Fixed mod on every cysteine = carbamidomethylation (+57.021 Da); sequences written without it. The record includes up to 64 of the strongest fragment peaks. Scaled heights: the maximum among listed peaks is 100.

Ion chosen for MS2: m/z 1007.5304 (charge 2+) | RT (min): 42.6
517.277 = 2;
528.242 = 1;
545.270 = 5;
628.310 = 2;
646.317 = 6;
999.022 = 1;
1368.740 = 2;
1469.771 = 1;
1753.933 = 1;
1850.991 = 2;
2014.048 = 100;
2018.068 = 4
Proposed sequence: YPQGVTPGGVDVDDIIQLK - possible, 60%
Fragment ions: precursor = 2014.048; b6 = 646.317; b5 = 545.270; a5 = 517.277; y13 = 1368.740; b6-H2O = 628.310; y18 = 1850.991; y17 = 1753.933; precursor-NH3^2 = 999.022; b5-NH3 = 528.242; y14 = 1469.771

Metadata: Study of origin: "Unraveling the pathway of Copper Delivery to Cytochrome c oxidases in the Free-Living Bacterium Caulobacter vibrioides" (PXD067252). organism=Caulobacter vibrioides NA1000. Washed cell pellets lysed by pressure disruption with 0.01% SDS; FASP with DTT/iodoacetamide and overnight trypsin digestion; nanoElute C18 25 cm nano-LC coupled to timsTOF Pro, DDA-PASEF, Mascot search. Sample conditions: strain: NA1000; material: whole cells. Digestion protease: trypsin. Measurements were performed with timsTOF Pro as the instrument.